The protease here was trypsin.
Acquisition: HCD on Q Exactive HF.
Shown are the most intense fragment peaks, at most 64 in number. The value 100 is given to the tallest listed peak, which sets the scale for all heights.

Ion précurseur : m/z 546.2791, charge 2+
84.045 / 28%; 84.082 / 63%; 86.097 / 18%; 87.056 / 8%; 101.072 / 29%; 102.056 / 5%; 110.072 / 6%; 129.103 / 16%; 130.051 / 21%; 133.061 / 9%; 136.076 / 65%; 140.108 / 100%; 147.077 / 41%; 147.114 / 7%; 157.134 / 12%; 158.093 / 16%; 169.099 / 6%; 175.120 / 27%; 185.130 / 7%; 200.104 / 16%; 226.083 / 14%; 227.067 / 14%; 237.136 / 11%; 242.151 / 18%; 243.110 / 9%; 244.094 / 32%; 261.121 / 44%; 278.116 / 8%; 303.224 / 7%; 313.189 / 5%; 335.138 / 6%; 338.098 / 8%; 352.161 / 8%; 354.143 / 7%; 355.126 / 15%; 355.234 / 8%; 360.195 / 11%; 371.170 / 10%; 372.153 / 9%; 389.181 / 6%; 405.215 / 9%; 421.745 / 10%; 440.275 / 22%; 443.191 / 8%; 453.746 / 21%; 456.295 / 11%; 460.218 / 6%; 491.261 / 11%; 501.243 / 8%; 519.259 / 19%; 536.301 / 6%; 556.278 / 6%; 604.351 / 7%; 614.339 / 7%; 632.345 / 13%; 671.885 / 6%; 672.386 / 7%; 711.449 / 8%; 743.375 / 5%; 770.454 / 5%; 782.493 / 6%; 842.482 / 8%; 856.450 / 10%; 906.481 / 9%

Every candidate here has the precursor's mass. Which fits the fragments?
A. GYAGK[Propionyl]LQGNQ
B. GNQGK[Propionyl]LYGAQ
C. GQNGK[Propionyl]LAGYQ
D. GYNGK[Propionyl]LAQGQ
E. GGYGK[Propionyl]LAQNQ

Which one? E, GGYGK[Propionyl]LAQNQ.

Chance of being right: 90%
What each peak is:
| m/z | ion |
|---|---|
| 84.045 | imm(Q-17) |
| 86.097 | imm(L/I) |
| 87.056 | a2 |
| 101.072 | imm(Q) |
| 130.051 | y1-17 |
| 136.076 | imm(Y) |
| 147.077 | y1 |
| 243.110 | y2-18 |
| 244.094 | y2-17 |
| 261.121 | y2 |
| 278.116 | b3 |
| 313.189 | int LAQ |
| 335.138 | b4 |
| 355.234 | int GK[Propionyl]L |
| 371.170 | y3-18 |
| 372.153 | y3-17 |
| 389.181 | y3 |
| 405.215 | int YGK[Propionyl] |
| 443.191 | y4-17 |
| 460.218 | y4 |
| 491.261 | a5 |
| 519.259 | b5 |
| 556.278 | y5-17 |
| 604.351 | a6 |
| 614.339 | b6-18 |
| 632.345 | b6 |